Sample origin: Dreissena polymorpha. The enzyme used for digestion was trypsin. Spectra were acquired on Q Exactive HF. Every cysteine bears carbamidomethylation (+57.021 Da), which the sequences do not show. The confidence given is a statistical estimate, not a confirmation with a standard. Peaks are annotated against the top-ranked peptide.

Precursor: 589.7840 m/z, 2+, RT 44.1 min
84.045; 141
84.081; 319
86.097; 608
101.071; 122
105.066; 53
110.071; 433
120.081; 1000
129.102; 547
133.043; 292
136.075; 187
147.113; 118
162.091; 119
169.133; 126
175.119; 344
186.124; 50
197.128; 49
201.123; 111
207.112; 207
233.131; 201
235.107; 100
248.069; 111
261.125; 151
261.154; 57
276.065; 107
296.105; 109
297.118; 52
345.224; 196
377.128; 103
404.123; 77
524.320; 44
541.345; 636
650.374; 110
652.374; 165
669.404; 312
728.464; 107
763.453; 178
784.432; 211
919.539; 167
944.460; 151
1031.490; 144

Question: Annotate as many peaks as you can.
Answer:
| m/z | ion |
|---|---|
| 84.045 | imm Q-NH3 |
| 86.097 | imm L/I |
| 101.071 | imm Q |
| 120.081 | imm F |
| 133.043 | imm C(cam) |
| 169.133 | internal PV-CO |
| 175.119 | y1 |
| 197.128 | internal PV |
| 207.112 | a2 |
| 235.107 | b2 |
| 248.069 | internal SC |
| 276.065 | internal CD |
| 345.224 | y3 |
| 377.128 | b3-H2O |
| 404.123 | internal CDQ |
| 524.320 | y5-NH3 |
| 541.345 | y5 |
| 652.374 | y6-NH3 |
| 669.404 | y6 |
| 784.432 | y7 |
| 944.460 | y8 |
| 1031.490 | y9 |

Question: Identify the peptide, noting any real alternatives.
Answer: FSCDQPVGLR
Match confidence: 99%

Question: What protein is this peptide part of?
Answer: Probable glutamine--tRNA ligase (DPMN_121065, A0A9D4GSU7), residues 637 to 646 (not unique: other genes encoding it, 1).